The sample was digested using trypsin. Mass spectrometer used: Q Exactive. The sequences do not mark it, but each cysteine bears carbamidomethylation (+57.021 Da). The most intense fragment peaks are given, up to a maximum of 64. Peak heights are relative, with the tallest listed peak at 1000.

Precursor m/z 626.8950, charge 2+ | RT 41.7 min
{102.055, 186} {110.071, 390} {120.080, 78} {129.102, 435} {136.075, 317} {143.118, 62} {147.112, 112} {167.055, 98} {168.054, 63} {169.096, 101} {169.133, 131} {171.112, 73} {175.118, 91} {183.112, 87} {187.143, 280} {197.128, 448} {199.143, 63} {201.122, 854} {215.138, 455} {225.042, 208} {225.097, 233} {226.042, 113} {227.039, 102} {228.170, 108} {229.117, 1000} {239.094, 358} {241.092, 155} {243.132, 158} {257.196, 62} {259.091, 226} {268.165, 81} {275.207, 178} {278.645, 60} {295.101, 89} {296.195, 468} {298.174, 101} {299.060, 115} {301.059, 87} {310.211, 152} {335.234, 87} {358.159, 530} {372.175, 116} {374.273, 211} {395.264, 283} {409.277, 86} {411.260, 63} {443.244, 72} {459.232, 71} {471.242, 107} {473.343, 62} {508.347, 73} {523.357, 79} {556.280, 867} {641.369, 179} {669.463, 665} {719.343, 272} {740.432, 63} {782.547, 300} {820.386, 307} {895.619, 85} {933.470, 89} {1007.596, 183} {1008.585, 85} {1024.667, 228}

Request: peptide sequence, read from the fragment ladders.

The neutral mass is 1251.775 Da for the 2+ precursor at m/z 626.8950.

y ladder (C-terminus first), start = water + proton (19.018):
y1 147.112: +128.094 = K
y2 275.207: +128.095 = K
y3 374.273: +99.066 = V
y4 473.343: +99.070 = V
y6 669.463: +196.120 = a gap that may be P + V (this step gives no order)
y7 782.547: +113.084 = L/I
y9 1024.667: +242.120 = a gap that may be E + L/I, or K + N, or N + Q (this step gives no order)
MH+ minus the last y ion: 228.12 = a gap that may be D + L/I, or E + V (this step gives no order)

b ladder as read from the N-terminus, with a proton (1.007) as the base:
b2 229.117: +228.110 = a gap that may be D + L/I, or E + V, or M + P (this step gives no order)
b3 358.159: +129.042 = E
b4 471.242: +113.083 = L/I

Together the steps give (228.110 Da)ELL(196.120 Da)VVKK, with each open stretch written as its mass. Any L could be I.

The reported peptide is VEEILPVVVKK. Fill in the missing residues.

The gap of 228.110 is VE, calculated 228.111.
The gap of 196.120 is PV, calculated 196.121.
The whole peptide comes to 1251.780 Da, against 1251.775 measured.

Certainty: 0.99
Peak annotations: Imm-E = 102.055, y1-H2O = 129.102, y1 = 147.112, a2 = 201.122, b2 = 229.117, y2-H2O = 257.196, y2 = 275.207, int PVV = 296.195, int LPV = 310.211, y6++ = 335.234, b3 = 358.159, int EEI = 372.175, y3 = 374.273, int PVVV = 395.264, int LPVV = 409.277, b4 = 471.242, y4 = 473.343, int PVVVK = 523.357, y6 = 669.463, y7 = 782.547, y9 = 1024.667